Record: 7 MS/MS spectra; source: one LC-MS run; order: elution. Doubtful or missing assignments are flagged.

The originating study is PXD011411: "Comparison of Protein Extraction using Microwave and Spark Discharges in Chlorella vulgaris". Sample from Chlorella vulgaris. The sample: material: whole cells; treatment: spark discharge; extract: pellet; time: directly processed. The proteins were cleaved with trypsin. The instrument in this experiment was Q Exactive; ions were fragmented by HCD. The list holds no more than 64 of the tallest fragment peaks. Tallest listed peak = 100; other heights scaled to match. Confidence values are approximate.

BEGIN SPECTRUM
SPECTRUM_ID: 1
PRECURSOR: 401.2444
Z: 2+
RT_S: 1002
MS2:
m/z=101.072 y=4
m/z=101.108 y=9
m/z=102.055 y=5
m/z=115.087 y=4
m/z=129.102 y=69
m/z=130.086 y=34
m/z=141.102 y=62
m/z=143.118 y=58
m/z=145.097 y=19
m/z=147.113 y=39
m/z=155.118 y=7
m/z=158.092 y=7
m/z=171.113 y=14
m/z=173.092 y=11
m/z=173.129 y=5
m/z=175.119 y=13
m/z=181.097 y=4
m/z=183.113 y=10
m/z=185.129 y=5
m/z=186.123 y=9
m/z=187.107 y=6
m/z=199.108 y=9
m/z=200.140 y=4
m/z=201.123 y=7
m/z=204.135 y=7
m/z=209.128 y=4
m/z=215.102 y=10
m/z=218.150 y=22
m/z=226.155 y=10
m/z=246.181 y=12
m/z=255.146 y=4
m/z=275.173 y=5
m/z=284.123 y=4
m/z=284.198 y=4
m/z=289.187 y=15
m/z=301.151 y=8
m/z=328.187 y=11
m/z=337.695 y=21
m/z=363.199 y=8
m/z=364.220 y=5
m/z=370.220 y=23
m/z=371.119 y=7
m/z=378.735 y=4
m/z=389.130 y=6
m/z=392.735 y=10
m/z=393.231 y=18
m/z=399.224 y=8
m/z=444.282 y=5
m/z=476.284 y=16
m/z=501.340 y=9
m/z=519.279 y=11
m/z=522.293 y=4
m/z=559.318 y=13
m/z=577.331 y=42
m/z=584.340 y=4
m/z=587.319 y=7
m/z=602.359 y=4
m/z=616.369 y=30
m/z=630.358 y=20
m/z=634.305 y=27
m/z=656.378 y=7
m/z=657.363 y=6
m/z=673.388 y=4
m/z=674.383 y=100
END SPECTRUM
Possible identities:
1) [Carbamidomethyl]-KDVLAAK: moderate
2) K[Carbamidomethyl]DVLAAK: very low
These differ only in where the modification sits.
Ion assignments (best match): 147.11 -> y1, 218.15 -> y2, 289.19 -> y3, 501.34 -> y5, 616.37 -> y6, 186.12 -> b1, 301.15 -> b2, 584.34 -> b5, 129.10 -> y1-H2O, 130.09 -> y1-NH3, 200.14 -> y2-H2O, 201.12 -> y2-NH3, 284.12 -> b2-NH3, 392.74 -> p-NH3++, 284.20 -> int. VLA, 328.19 -> int. DVL, 399.22 -> int. DVLA, 101.11 -> K immonium

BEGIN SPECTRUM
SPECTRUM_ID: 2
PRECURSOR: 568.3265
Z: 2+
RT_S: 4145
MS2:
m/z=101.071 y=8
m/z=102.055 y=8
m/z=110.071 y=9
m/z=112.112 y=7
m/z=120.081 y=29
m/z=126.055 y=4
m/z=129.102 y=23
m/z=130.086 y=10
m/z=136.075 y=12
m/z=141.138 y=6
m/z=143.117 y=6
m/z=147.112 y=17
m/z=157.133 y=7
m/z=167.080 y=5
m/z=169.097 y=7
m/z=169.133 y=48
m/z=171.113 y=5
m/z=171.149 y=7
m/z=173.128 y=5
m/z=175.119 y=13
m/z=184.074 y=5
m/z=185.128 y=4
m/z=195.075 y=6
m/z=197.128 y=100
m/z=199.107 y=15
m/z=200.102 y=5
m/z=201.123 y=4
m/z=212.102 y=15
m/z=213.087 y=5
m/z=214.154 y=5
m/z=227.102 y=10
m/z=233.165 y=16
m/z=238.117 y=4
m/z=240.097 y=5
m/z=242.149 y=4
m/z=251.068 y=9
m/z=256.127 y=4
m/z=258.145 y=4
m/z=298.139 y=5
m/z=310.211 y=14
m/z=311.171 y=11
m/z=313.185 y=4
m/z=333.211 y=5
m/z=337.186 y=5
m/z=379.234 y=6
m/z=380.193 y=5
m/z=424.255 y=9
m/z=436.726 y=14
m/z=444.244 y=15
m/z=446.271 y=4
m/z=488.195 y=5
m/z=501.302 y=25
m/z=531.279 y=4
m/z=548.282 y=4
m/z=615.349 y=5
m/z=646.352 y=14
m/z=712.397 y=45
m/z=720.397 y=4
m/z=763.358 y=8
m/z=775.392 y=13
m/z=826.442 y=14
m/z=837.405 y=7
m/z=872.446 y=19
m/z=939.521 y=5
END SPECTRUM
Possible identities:
1) [Delta:H(2)C(2)]-IGLNPNPASVK: high
Ion assignments: 147.11 -> y1, 333.21 -> y3, 501.30 -> y5, 615.35 -> y6, 712.40 -> y7, 826.44 -> y8, 939.52 -> y9, 197.13 -> b2, 310.21 -> b3, 424.26 -> b4, 129.10 -> y1-H2O, 130.09 -> y1-NH3, 242.15 -> y5-H2O++, 112.11 -> a1, 169.13 -> a2, 143.12 -> int. GL-CO, 169.10 -> int. PA, 171.11 -> int. GL, 212.10 -> int. NP, 238.12 -> int. PAS-H2O, 256.13 -> int. PAS, 258.15 -> int. ASV, 380.19 -> int. PNPA

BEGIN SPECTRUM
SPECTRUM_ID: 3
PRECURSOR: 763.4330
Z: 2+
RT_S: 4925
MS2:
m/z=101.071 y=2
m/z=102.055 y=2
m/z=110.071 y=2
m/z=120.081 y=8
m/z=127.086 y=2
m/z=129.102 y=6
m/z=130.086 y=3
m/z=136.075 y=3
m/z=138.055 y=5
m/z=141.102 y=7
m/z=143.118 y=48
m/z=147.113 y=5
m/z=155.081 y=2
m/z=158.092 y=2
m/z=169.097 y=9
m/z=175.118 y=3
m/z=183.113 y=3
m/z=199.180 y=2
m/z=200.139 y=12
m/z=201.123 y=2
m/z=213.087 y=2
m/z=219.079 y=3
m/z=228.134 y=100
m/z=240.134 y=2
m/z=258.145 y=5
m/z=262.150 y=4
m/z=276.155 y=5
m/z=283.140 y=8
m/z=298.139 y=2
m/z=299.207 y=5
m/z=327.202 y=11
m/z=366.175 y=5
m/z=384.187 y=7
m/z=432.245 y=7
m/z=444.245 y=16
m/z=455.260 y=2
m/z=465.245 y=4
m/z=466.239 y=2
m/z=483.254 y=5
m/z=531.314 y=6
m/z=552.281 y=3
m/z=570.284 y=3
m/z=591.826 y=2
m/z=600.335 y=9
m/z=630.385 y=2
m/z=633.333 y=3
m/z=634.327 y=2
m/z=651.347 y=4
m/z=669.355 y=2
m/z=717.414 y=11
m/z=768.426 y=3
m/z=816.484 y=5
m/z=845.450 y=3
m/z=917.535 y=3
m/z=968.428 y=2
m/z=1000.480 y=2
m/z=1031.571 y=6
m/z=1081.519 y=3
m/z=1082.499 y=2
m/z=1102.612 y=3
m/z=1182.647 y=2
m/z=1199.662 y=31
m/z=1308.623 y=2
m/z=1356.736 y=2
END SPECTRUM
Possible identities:
1) [Carbamidomethyl]-LGVPANTVSVVGVEK: moderate
Ion assignments: 147.11 -> y1, 276.16 -> y2, 432.25 -> y4, 531.31 -> y5, 630.39 -> y6, 717.41 -> y7, 816.48 -> y8, 917.54 -> y9, 1031.57 -> y10, 1102.61 -> y11, 1199.66 -> y12, 600.34 -> y12++, 228.13 -> b2, 327.20 -> b3, 129.10 -> y1-H2O, 130.09 -> y1-NH3, 258.15 -> y2-H2O, 591.83 -> y12-NH3++, 143.12 -> a1, 200.14 -> a2, 299.21 -> a3, 141.10 -> int. PA-CO, 169.10 -> int. PA, 183.11 -> int. TV-H2O, 201.12 -> int. TV, 283.14 -> int. PAN, 384.19 -> int. PANT, 483.25 -> int. PANTV, 570.28 -> int. PANTVS, 102.06 -> E immonium

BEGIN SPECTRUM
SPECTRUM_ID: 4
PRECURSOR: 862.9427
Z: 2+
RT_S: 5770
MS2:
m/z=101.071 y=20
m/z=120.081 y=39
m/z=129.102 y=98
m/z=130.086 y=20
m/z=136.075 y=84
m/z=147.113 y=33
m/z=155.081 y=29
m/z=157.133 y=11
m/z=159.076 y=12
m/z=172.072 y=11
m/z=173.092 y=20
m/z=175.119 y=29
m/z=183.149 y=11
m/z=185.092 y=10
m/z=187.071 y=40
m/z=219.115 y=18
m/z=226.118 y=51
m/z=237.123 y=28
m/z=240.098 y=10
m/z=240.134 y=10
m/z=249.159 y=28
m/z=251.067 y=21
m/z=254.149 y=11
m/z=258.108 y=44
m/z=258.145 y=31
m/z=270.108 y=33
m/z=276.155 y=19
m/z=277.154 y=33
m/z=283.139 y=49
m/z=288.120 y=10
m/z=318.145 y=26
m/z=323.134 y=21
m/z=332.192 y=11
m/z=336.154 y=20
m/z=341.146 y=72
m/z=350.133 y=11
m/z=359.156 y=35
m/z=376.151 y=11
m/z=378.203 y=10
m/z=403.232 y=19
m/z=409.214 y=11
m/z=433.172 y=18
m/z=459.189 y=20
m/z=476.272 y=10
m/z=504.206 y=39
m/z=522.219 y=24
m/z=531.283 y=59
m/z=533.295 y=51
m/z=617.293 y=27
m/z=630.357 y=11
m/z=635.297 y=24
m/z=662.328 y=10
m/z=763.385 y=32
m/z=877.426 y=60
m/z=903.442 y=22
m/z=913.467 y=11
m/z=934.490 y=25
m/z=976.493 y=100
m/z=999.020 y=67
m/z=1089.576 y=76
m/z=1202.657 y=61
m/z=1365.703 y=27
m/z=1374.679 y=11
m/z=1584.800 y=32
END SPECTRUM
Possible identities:
1) ADATYLIVNTEGSIEK via the M+1 peak: very high
Ion assignments: 147.11 -> y1, 276.16 -> y2, 476.27 -> y4, 533.30 -> y5, 662.33 -> y6, 763.39 -> y7, 877.43 -> y8, 976.49 -> y9, 1089.58 -> y10, 1202.66 -> y11, 187.07 -> b2, 258.11 -> b3, 359.16 -> b4, 522.22 -> b5, 635.30 -> b6, 129.10 -> y1-H2O, 130.09 -> y1-NH3, 258.15 -> y2-H2O, 240.10 -> b3-H2O, 341.15 -> b4-H2O, 504.21 -> b5-H2O, 617.29 -> b6-H2O, 159.08 -> a2, 155.08 -> int. AT-H2O, 173.09 -> int. AT, 249.16 -> int. YL-CO, 270.11 -> int. DAT-H2O, 277.15 -> int. YL, 288.12 -> int. DAT, 318.15 -> int. ATY-H2O, 336.15 -> int. ATY, 378.20 -> int. TYL, 136.08 -> Y immonium

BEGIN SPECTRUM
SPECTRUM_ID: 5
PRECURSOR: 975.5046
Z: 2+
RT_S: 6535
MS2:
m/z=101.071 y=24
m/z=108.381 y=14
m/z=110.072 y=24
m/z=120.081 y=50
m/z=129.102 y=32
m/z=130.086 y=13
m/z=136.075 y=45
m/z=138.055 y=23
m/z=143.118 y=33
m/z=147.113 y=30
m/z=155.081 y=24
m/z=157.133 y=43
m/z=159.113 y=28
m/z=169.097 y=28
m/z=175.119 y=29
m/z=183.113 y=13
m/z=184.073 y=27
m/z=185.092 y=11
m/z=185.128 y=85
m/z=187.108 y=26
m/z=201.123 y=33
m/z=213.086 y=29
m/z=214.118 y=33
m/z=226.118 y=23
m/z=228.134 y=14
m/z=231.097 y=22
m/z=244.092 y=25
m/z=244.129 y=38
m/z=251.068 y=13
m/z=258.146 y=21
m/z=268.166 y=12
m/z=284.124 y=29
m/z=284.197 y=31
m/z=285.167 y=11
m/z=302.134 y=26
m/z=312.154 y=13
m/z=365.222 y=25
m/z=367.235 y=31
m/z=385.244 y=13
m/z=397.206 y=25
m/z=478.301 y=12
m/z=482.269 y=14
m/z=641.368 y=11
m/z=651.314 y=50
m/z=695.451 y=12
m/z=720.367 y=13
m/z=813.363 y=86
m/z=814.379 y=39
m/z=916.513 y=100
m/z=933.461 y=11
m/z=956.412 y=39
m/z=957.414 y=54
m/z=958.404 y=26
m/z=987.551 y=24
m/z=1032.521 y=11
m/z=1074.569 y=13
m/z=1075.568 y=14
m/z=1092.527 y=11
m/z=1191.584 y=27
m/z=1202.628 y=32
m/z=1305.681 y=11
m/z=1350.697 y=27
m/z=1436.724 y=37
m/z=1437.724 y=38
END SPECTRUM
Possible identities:
1) SVGINEFGASAPGPLLYEK via the M+1 peak: high
Ion assignments: 147.11 -> y1, 916.51 -> y8, 987.55 -> y9, 187.11 -> b2, 244.13 -> b3, 129.10 -> y1-H2O, 130.09 -> y1-NH3, 258.15 -> y2-H2O, 169.10 -> b2-H2O, 226.12 -> b3-H2O, 159.11 -> a2, 268.17 -> int. GPL, 478.30 -> int. PGPLL, 641.37 -> int. PGPLLY, 120.08 -> F immonium, 136.08 -> Y immonium

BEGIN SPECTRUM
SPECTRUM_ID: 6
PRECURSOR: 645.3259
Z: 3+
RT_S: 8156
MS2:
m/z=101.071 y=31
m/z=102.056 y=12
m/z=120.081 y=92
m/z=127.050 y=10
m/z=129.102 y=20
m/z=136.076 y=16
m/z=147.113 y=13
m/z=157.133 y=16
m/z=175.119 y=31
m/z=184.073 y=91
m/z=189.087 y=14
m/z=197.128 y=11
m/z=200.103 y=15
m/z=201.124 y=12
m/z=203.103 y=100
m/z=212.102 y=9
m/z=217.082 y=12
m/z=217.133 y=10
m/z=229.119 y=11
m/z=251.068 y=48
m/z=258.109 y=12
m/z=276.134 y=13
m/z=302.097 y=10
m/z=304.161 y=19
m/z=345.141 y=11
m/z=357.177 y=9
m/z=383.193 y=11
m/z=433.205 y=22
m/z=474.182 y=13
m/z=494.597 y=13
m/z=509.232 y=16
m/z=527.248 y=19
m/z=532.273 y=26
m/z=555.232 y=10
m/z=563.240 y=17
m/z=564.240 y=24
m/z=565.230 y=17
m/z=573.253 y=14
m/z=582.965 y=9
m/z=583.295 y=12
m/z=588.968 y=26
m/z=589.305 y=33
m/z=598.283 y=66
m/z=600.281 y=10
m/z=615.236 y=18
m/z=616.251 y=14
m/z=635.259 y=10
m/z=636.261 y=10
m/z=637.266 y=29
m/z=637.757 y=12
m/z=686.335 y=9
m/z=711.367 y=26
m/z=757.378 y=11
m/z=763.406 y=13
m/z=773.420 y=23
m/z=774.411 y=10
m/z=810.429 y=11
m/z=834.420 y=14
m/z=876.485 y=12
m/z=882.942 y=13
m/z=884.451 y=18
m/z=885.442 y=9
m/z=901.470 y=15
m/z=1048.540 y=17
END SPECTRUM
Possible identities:
1) SEQEVLAQFQQLVEER via the M+1 peak: very high
Ion assignments: 175.12 -> y1, 304.16 -> y2, 433.21 -> y3, 532.27 -> y4, 773.42 -> y6, 901.47 -> y7, 1048.54 -> y8, 217.08 -> b2, 345.14 -> b3, 474.18 -> b4, 573.25 -> b5, 686.34 -> b6, 757.38 -> b7, 885.44 -> b8, 884.45 -> y7-NH3, 189.09 -> a2, 357.18 -> int. QEV, 101.07 -> Q immonium, 102.06 -> E immonium, 120.08 -> F immonium

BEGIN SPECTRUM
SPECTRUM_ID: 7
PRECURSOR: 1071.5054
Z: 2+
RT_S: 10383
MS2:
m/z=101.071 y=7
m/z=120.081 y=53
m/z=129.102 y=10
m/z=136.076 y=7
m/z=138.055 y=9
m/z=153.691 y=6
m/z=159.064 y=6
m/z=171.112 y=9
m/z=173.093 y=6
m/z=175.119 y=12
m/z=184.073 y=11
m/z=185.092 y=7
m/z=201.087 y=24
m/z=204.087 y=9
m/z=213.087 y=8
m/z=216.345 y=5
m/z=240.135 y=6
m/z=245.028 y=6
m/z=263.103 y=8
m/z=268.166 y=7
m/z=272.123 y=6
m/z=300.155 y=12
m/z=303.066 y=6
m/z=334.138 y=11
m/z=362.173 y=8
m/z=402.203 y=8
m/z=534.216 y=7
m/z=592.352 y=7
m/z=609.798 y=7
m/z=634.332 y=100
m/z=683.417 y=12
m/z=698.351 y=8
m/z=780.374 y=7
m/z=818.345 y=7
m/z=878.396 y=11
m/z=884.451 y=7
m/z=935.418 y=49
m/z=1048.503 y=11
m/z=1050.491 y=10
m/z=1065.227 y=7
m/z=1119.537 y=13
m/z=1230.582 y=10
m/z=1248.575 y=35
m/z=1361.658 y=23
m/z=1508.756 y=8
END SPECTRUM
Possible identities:
1) EAVFDAFIEALGEDPAQYR via the M+1 peak: high
Ion assignments: 175.12 -> y1, 634.33 -> y5, 878.40 -> y7, 935.42 -> y8, 1048.50 -> y9, 1119.54 -> y10, 1248.58 -> y11, 1361.66 -> y12, 1508.76 -> y13, 201.09 -> b2, 300.16 -> b3, 1230.58 -> y11-H2O, 173.09 -> a2, 171.11 -> int. AV, 185.09 -> int. DP-CO, 213.09 -> int. DP, 263.10 -> int. FD, 334.14 -> int. FDA, 362.17 -> int. VFD, 101.07 -> Q immonium, 120.08 -> F immonium, 136.08 -> Y immonium